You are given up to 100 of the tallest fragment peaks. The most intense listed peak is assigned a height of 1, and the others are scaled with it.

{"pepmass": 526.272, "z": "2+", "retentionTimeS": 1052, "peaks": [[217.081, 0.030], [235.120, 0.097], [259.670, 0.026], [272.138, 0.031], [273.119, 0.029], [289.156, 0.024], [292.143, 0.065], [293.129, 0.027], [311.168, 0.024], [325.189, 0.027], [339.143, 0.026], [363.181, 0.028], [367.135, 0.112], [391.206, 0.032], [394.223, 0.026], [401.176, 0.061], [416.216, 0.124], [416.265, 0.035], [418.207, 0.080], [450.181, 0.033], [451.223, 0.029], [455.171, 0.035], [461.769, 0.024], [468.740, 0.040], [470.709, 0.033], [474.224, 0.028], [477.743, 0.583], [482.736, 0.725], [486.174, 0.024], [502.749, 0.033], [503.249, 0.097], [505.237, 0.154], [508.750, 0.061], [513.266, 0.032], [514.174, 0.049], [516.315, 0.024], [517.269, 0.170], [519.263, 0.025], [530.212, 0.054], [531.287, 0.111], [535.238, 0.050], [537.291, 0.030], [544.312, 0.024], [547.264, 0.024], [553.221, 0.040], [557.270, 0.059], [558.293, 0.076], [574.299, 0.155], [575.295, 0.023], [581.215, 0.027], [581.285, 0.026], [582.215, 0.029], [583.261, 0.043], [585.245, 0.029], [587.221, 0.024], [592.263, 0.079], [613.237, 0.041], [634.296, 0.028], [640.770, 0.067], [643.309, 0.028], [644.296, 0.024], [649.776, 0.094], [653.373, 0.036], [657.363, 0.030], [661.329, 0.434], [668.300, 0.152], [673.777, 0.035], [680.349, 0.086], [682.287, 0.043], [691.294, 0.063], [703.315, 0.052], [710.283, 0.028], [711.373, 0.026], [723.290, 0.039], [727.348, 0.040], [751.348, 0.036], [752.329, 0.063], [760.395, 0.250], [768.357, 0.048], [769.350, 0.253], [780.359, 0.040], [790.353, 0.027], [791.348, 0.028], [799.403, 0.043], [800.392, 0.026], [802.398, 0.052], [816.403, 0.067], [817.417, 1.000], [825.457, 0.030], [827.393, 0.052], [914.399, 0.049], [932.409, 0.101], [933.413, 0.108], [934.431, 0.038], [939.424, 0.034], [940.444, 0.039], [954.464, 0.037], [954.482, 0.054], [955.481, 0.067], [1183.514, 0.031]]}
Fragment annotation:
  235.120 b(2)
  272.138 y(2)-18
  273.119 y(2)-17
  292.143 b(3)
  391.206 b(4)
  401.176 y(3)-17
  418.207 y(3)
  468.740 y(9)-18^2
  477.743 y(9)^2
  517.269 y(4)
  557.270 y(5)-17
  574.299 y(5)
  643.309 y(6)-18
  644.296 y(6)-17
  661.329 y(6)
  760.395 y(7)
  799.403 y(8)-18
  800.392 y(8)-17
  817.417 y(8)
  954.482 y(9)
Peptide candidates:
1) PHGVSGVQDR | almost certain
Elemental formula: C43H70N16O15 | Explained intensity: 41% | Backbone bonds with an ion: 7 of 9 | Protein: Dihydropyrimidinase-related protein 5 (DPYSL5, Q9BPU6) | Protein positions: 345-354 | Peptide ends: one end was not made by the enzyme | Order taken from the database: Q8-R10

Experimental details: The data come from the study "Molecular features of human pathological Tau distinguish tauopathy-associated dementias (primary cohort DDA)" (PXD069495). Sample species: Homo sapiens. Sample details: material: cerebral cortex; clinical group: chronic traumatic encephalopathy; extract: sarkosyl-insoluble fraction. Protein digestion was performed with trypsin. Acquisition was done on timsTOF Pro.